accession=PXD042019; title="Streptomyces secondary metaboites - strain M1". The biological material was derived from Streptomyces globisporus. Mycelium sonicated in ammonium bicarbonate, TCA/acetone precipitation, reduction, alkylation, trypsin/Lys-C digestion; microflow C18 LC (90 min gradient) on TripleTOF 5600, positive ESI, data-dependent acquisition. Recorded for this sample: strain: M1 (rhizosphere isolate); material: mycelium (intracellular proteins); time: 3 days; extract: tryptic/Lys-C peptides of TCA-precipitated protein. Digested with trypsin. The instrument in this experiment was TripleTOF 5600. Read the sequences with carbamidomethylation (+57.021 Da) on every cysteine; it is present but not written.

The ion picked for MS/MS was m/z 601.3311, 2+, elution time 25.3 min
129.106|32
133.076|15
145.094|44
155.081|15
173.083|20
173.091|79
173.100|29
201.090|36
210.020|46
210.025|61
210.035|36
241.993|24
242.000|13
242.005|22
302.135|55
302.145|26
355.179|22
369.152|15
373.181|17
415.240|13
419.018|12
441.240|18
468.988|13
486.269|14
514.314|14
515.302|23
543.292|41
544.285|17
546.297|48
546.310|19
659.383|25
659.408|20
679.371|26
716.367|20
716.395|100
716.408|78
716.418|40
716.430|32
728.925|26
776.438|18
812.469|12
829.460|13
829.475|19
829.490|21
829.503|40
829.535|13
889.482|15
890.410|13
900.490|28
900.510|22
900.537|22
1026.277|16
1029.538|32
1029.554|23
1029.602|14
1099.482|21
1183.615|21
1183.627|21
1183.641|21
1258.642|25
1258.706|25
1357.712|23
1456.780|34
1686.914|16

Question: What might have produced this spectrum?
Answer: TAEALGLGEKGR
Match probability: 0.99

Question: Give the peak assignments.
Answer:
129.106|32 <unknown>
133.076|15 <unknown>
145.094|44 <unknown>
155.081|15 <b2-H2O>
173.083|20 <unknown>
173.091|79 <b2>
173.100|29 <unknown>
201.090|36 <unknown>
210.020|46 <unknown>
210.025|61 <unknown>
210.035|36 <unknown>
241.993|24 <unknown>
242.000|13 <unknown>
242.005|22 <unknown>
302.135|55 <b3>
302.145|26 <unknown>
355.179|22 <unknown>
369.152|15 <unknown>
373.181|17 <unknown>
415.240|13 <y8^2>
419.018|12 <unknown>
441.240|18 <unknown>
468.988|13 <unknown>
486.269|14 <unknown>
514.314|14 <unknown>
515.302|23 <unknown>
543.292|41 <unknown>
544.285|17 <unknown>
546.297|48 <y5>
546.310|19 <unknown>
659.383|25 <y6>
659.408|20 <unknown>
679.371|26 <unknown>
716.367|20 <unknown>
716.395|100 <unknown>
716.408|78 <y7>
716.418|40 <unknown>
716.430|32 <unknown>
728.925|26 <unknown>
776.438|18 <unknown>
812.469|12 <y8-NH3>
829.460|13 <unknown>
829.475|19 <unknown>
829.490|21 <y8>
829.503|40 <unknown>
829.535|13 <unknown>
889.482|15 <unknown>
890.410|13 <unknown>
900.490|28 <unknown>
900.510|22 <unknown>
900.537|22 <y9>
1026.277|16 <unknown>
1029.538|32 <unknown>
1029.554|23 <y10>
1029.602|14 <unknown>
1099.482|21 <unknown>
1183.615|21 <unknown>
1183.627|21 <unknown>
1183.641|21 <unknown>
1258.642|25 <unknown>
1258.706|25 <unknown>
1357.712|23 <unknown>
1456.780|34 <unknown>
1686.914|16 <unknown>